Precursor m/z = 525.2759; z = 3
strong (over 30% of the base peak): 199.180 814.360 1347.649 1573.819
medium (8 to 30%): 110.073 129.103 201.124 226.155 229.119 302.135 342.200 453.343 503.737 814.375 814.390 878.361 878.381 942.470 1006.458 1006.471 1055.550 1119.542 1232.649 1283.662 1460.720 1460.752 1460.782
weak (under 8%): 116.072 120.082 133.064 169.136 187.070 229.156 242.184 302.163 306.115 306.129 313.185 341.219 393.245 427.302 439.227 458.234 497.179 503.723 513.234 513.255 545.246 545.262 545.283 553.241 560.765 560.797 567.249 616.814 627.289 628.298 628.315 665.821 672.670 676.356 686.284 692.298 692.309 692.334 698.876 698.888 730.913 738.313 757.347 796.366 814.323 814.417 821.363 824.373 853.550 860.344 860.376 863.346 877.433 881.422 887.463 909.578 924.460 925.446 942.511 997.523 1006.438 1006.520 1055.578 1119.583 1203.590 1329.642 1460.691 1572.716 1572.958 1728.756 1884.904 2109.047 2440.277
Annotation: 1347.65 -> y12, 199.18 -> a2, 1573.82 -> parent, 814.36 -> y8-CH4SO, 878.36 -> y8, 1460.75 -> y13, 942.47 -> y9-CH4SO, 1119.54 -> y10, 1283.66 -> y12-CH4SO, 342.20 -> b3, 1006.46 -> y9, 302.14 -> y3, 1232.65 -> y11, 503.74 -> y9(2+), 1055.55 -> y10-CH4SO, 628.30 -> y6-CH4SO, 545.26 -> y5, 757.35 -> y7-CH4SO, 458.23 -> y4, 616.81 -> y11(2+), 1329.64 -> y12-H2O, 676.36 -> b12-H2O(2+), 187.07 -> y2-H2O, 860.34 -> y8-H2O, 665.82 -> y12-NH3(2+), 692.30 -> y6
Possible identities:
1) ILDIIKGEM(+15.99)SRPGE, 0.99
Modified residues: oxidation on M9; Bond coverage: 10 of 13; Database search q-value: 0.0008; Protein's organism: Homo sapiens; Measured neutral mass: 1572.806 Da

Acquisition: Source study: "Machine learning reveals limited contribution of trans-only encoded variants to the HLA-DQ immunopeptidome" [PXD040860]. Origin (species): Homo sapiens. Recorded for this sample: run type: fraction series; strain: IHW09100; material: HLA-homozygous B lymphoblastoid cells; medium: RPMI with 15% fetal bovine serum and sodium pyruvate; extract: HLA-DQ-bound peptides (SPVL3 antibody affinity eluate); fraction: RP-HPLC fraction 21. Note that the peptides were measured with no protease digestion. MS instrument: TripleTOF 5600.